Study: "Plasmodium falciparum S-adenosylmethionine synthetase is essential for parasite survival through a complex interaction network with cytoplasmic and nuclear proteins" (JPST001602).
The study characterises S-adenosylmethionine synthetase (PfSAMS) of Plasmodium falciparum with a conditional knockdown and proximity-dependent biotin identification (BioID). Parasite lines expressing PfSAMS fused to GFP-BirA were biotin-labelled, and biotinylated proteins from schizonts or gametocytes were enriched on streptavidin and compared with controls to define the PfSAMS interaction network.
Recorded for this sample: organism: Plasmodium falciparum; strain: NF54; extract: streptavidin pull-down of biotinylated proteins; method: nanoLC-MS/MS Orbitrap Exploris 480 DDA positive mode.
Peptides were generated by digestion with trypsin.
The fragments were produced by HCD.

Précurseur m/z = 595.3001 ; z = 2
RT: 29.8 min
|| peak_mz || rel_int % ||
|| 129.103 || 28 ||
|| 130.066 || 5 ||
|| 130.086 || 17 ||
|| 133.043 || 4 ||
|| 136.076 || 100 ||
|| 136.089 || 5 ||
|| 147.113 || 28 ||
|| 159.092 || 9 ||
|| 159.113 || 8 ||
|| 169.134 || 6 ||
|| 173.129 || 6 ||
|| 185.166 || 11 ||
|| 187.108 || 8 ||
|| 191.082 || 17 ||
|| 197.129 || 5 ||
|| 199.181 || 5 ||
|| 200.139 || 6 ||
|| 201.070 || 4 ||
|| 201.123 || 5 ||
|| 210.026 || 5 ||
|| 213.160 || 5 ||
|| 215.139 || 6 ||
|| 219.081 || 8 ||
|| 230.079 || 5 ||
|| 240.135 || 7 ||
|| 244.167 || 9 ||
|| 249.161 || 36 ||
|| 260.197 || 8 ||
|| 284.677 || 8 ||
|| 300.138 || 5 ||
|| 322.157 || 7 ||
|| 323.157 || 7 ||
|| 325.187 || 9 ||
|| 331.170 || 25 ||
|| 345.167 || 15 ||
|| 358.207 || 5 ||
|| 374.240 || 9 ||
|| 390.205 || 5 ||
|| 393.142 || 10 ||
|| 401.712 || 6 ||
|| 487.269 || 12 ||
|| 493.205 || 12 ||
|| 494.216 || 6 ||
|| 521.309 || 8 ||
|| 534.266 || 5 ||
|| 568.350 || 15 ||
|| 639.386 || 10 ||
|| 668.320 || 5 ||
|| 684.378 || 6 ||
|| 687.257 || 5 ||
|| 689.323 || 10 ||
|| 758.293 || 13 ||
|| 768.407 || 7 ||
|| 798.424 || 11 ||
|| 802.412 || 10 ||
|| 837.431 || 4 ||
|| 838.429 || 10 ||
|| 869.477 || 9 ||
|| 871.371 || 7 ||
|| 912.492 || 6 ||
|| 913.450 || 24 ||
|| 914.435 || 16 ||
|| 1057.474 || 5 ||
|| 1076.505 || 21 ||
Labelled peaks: 147.113 (y1 +K), 260.197 (y2 +I), 374.240 (y3 +N), 521.309 (y4 +F), 684.378 (y5 +Y), 798.424 (y6 +N), 913.450 (y7 +D), 1076.505 (y8 +Y), 129.103 (y1-H2O), 130.086 (y1-NH3), 249.161 (a2), 393.142 (internal-YDN), 136.076 (immonium Y)
Likeliest peptide: IYDNYFNIK, probability 99%
Mods: none
Chemical formula: C57H80N12O16
Theoretical neutral mass: 1188.5815 Da
Explained intensity: 43%
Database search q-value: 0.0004
Observed mass: 1188.586 Da